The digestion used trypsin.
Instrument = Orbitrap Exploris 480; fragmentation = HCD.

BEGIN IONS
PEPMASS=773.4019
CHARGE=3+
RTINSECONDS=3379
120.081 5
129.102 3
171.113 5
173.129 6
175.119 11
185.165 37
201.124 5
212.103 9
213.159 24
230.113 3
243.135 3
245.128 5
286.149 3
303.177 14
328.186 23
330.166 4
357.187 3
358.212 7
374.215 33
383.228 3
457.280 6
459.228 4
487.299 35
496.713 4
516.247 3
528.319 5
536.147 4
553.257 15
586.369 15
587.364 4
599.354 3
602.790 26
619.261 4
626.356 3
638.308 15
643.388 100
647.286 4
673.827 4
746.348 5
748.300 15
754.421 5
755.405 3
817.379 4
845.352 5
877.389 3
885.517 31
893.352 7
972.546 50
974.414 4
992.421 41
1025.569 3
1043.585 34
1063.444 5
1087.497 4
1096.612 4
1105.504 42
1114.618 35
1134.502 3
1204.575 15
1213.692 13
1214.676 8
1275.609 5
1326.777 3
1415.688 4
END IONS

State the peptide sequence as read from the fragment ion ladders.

The precursor ion (m/z 773.4019, charge 3+) has a neutral mass of 2317.184 Da.

y ladder, read from the C-terminal end, beginning with water plus a proton (19.018):
y1 175.119: +156.101 = R
y2 303.177: +128.058 = Q
y3 374.215: +71.038 = A
y4 487.299: +113.084 = L/I
y5 586.369: +99.070 = V
y6 643.388: +57.019 = G
y8 885.517: +242.129 = possibly E + L/I, or K + N
y9 972.546: +87.029 = S
y10 1043.585: +71.039 = A
y11 1114.618: +71.033 = A
y12 1213.692: +99.074 = V
y13 1326.777: +113.085 = L/I
Last y -> MH+ (whole peptide): 991.41 = an open gap

Here is the b series, read from the N-terminus and starting from a proton (1.007):
b2 213.159: +212.152 = possibly L/I + V
b3 328.186: +115.027 = D
b4 459.228: +131.042 = M
b5 516.247: +57.019 = G
b6 619.261: +103.014 = C
b7 748.300: +129.039 = E
b8 845.352: +97.052 = P
b9 992.421: +147.069 = F
b10 1105.504: +113.083 = L/I
b11 1204.575: +99.071 = V
b12 1275.609: +71.034 = A

Reading, N- to C-terminus: (212.152 Da)DMGCEPFLVAAS(242.129 Da)GVLAQR (unresolved stretches are given as masses). Mass does not tell L from I, so L stands for either.

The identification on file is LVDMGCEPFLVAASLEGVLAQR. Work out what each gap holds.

- LV: calculated 212.152, observed 212.152
- LE: calculated 242.127, observed 242.129
Its calculated mass is 2317.181 Da, and the precursor gives 2317.184.

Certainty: secure
Marked peaks:
- 175.119: y1
- 303.177: y2
- 374.215: y3
- 487.299: y4
- 586.369: y5
- 643.388: y6
- 885.517: y8
- 972.546: y9
- 1043.585: y10
- 1114.618: y11
- 1213.692: y12
- 1326.777: y13
- 213.159: b2
- 328.186: b3
- 459.228: b4
- 516.247: b5
- 619.261: b6
- 748.300: b7
- 845.352: b8
- 992.421: b9
- 1105.504: b10
- 1204.575: b11
- 1275.609: b12
- 286.149: y2-NH3
- 357.187: y3-NH3
- 626.356: y6-NH3
- 754.421: y7-H2O
- 755.405: y7-NH3
- 1025.569: y10-H2O
- 1096.612: y11-H2O
- 974.414: b9-H2O
- 1087.497: b10-H2O
- 185.165: a2
- 171.113: int(VA)
- 173.129: int(SL-CO)
- 201.124: int(SL)
- 212.103: int(AAS-H2O)
- 230.113: int(AAS)
- 243.135: int(LE)
- 245.128: int(PF)
- 330.166: int(SLE)
- 358.212: int(PFL)
- 457.280: int(PFLV)
- 528.319: int(PFLVA)
- 599.354: int(PFLVAA)
- 120.081: immonium F